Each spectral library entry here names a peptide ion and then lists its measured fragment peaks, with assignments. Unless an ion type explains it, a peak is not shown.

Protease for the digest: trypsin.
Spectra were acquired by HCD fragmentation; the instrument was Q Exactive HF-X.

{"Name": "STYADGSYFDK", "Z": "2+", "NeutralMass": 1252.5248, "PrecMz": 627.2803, "peakList": [
  {"mz": 120.082, "ab": 45, "label": "immonium F"},
  {"mz": 129.104, "ab": 9, "label": "y1-18"},
  {"mz": 130.088, "ab": 3, "label": "y1-17"},
  {"mz": 136.077, "ab": 100, "label": "immonium Y"},
  {"mz": 147.115, "ab": 9, "label": "y1"},
  {"mz": 161.094, "ab": 25, "label": "a2"},
  {"mz": 171.078, "ab": 6, "label": "b2-18"},
  {"mz": 189.089, "ab": 20, "label": "b2"},
  {"mz": 207.115, "ab": 18, "label": "int. YA-28"},
  {"mz": 235.111, "ab": 11, "label": "int. YA"},
  {"mz": 262.143, "ab": 9, "label": "y2"},
  {"mz": 334.144, "ab": 22, "label": "b3-18"},
  {"mz": 350.138, "ab": 6, "label": "int. YAD"},
  {"mz": 352.154, "ab": 6, "label": "b3"},
  {"mz": 409.213, "ab": 14, "label": "y3"},
  {"mz": 572.279, "ab": 6, "label": "y4"},
  {"mz": 659.310, "ab": 4, "label": "y5"},
  {"mz": 716.333, "ab": 23, "label": "y6"},
  {"mz": 831.362, "ab": 38, "label": "y7"},
  {"mz": 902.400, "ab": 43, "label": "y8"},
  {"mz": 1065.464, "ab": 27, "label": "y9"}
]}
Est. probability: 0.99

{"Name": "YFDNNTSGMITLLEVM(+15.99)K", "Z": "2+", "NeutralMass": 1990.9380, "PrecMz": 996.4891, "peakList": [
  {"mz": 120.082, "ab": 34, "label": "immonium F"},
  {"mz": 129.104, "ab": 11, "label": "y1-18"},
  {"mz": 136.077, "ab": 85, "label": "immonium Y"},
  {"mz": 147.115, "ab": 19, "label": "y1"},
  {"mz": 230.081, "ab": 11, "label": "int. DN"},
  {"mz": 230.153, "ab": 10, "label": "y2-64"},
  {"mz": 283.148, "ab": 100, "label": "a2"},
  {"mz": 294.152, "ab": 60, "label": "y2"},
  {"mz": 311.143, "ab": 37, "label": "b2"},
  {"mz": 329.225, "ab": 11, "label": "y3-64"},
  {"mz": 377.151, "ab": 11, "label": "int. FDN"},
  {"mz": 393.222, "ab": 50, "label": "y3"},
  {"mz": 426.172, "ab": 26, "label": "b3"},
  {"mz": 504.254, "ab": 11, "label": "y4-18"},
  {"mz": 522.266, "ab": 71, "label": "y4"},
  {"mz": 540.217, "ab": 12, "label": "b4"},
  {"mz": 571.351, "ab": 16, "label": "y5-64"},
  {"mz": 635.352, "ab": 54, "label": "y5"},
  {"mz": 637.228, "ab": 12, "label": "b5-17"},
  {"mz": 654.255, "ab": 15, "label": "b5"},
  {"mz": 684.439, "ab": 11, "label": "y6-64"},
  {"mz": 738.282, "ab": 18, "label": "b6-17"},
  {"mz": 748.440, "ab": 30, "label": "y6"},
  {"mz": 785.490, "ab": 24, "label": "y7-64"},
  {"mz": 849.487, "ab": 64, "label": "y7"},
  {"mz": 962.575, "ab": 34, "label": "y8"},
  {"mz": 987.982, "ab": 13, "label": "prec-17^2"},
  {"mz": 1086.635, "ab": 22, "label": "y10-64"},
  {"mz": 1093.609, "ab": 13, "label": "y9"},
  {"mz": 1150.636, "ab": 46, "label": "y10"},
  {"mz": 1173.672, "ab": 28, "label": "y11-64"},
  {"mz": 1237.667, "ab": 56, "label": "y11"},
  {"mz": 1338.716, "ab": 34, "label": "y12"},
  {"mz": 1452.756, "ab": 11, "label": "y13"},
  {"mz": 1681.833, "ab": 10, "label": "y15"}
]}
Est. probability: 0.99

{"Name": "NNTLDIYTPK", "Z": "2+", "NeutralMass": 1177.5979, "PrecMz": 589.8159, "peakList": [
  {"mz": 129.104, "ab": 35, "label": "y1-18"},
  {"mz": 130.088, "ab": 7, "label": "y1-17"},
  {"mz": 136.077, "ab": 22, "label": "immonium Y"},
  {"mz": 147.115, "ab": 21, "label": "y1"},
  {"mz": 201.101, "ab": 8, "label": "a2"},
  {"mz": 212.069, "ab": 42, "label": "b2-17"},
  {"mz": 216.100, "ab": 6, "label": "int. NT"},
  {"mz": 226.158, "ab": 14, "label": "y2-18"},
  {"mz": 229.096, "ab": 61, "label": "b2"},
  {"mz": 229.121, "ab": 6, "label": "int. LD"},
  {"mz": 244.169, "ab": 100, "label": "y2"},
  {"mz": 265.121, "ab": 5, "label": "int. YT"},
  {"mz": 312.131, "ab": 19, "label": "b3-18"},
  {"mz": 313.116, "ab": 15, "label": "b3-17"},
  {"mz": 345.217, "ab": 38, "label": "y3"},
  {"mz": 392.188, "ab": 7, "label": "int. DIY"},
  {"mz": 490.269, "ab": 15, "label": "y4-18"},
  {"mz": 493.238, "ab": 7, "label": "int. DIYT"},
  {"mz": 508.283, "ab": 22, "label": "y4"},
  {"mz": 523.785, "ab": 5, "label": "y9-18^2"},
  {"mz": 524.282, "ab": 5, "label": "y9-17^2"},
  {"mz": 621.369, "ab": 23, "label": "y5"},
  {"mz": 736.397, "ab": 62, "label": "y6"},
  {"mz": 849.483, "ab": 42, "label": "y7"},
  {"mz": 932.518, "ab": 8, "label": "y8-18"},
  {"mz": 950.531, "ab": 39, "label": "y8"}
]}
Est. probability: 0.99

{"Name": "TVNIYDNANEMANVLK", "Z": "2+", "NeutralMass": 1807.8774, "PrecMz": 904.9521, "peakList": [
  {"mz": 104.054, "ab": 8, "label": "immonium M"},
  {"mz": 129.104, "ab": 14, "label": "y1-18"},
  {"mz": 130.088, "ab": 7, "label": "y1-17"},
  {"mz": 136.078, "ab": 9, "label": "immonium Y"},
  {"mz": 147.115, "ab": 18, "label": "y1"},
  {"mz": 173.131, "ab": 46, "label": "a2"},
  {"mz": 183.115, "ab": 5, "label": "b2-18"},
  {"mz": 200.142, "ab": 52, "label": "int. NI-28"},
  {"mz": 201.126, "ab": 41, "label": "b2"},
  {"mz": 214.122, "ab": 7, "label": "int. VN"},
  {"mz": 228.137, "ab": 27, "label": "int. NI"},
  {"mz": 260.200, "ab": 14, "label": "y2"},
  {"mz": 315.170, "ab": 100, "label": "b3"},
  {"mz": 359.269, "ab": 5, "label": "y3"},
  {"mz": 391.203, "ab": 6, "label": "int. NIY"},
  {"mz": 400.261, "ab": 20, "label": "a4"},
  {"mz": 428.256, "ab": 22, "label": "b4"},
  {"mz": 473.313, "ab": 11, "label": "y4"},
  {"mz": 544.352, "ab": 12, "label": "y5"},
  {"mz": 675.397, "ab": 11, "label": "y6"},
  {"mz": 804.434, "ab": 9, "label": "y7"},
  {"mz": 918.484, "ab": 20, "label": "y8"},
  {"mz": 989.524, "ab": 13, "label": "y9"},
  {"mz": 1103.564, "ab": 19, "label": "y10"},
  {"mz": 1201.567, "ab": 4, "label": "y11-17"},
  {"mz": 1218.592, "ab": 37, "label": "y11"},
  {"mz": 1364.637, "ab": 6, "label": "y12-17"},
  {"mz": 1381.659, "ab": 64, "label": "y12"},
  {"mz": 1494.744, "ab": 9, "label": "y13"},
  {"mz": 1608.787, "ab": 7, "label": "y14"}
]}
Est. probability: 0.90